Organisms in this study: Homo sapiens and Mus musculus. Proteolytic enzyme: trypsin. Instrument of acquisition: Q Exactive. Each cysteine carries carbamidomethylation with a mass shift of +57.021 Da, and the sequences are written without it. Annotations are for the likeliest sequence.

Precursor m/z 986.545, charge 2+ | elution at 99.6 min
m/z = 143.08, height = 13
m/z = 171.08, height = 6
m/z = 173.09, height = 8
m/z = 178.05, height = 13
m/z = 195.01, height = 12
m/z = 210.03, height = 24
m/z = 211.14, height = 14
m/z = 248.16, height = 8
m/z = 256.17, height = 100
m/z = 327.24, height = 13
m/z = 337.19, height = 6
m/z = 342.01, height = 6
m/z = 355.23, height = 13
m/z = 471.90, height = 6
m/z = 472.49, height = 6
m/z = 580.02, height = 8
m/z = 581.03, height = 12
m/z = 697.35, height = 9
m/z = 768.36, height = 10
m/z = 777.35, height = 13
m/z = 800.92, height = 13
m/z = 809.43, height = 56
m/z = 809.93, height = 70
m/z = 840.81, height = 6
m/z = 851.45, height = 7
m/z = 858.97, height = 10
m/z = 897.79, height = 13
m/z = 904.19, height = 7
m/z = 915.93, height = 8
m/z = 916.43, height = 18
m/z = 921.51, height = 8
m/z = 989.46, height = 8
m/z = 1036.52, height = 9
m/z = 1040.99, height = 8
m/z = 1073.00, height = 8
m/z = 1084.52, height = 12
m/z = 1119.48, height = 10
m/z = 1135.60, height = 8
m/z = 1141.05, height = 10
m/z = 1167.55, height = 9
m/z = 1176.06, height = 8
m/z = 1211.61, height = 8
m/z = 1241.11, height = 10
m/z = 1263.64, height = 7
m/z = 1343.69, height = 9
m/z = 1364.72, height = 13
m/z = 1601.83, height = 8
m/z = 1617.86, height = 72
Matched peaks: y8 = 921.51, y10 = 1135.60, y12 = 1364.72, y15 = 1617.86, y15²⁺ = 809.43, y16²⁺ = 858.97, b2 = 143.08, b3 = 256.17, b4 = 355.23, y15-NH3²⁺ = 800.92, a4 = 327.24, y15²⁺+i = 809.93
Peptide call: AALVPGVTQVDNKSGFLQK - 0.90
PTMs: none
Chemical formula: C88H146N24O27
Share of listed intensity explained: 53%
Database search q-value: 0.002
Peptide ends: one end was not made by the enzyme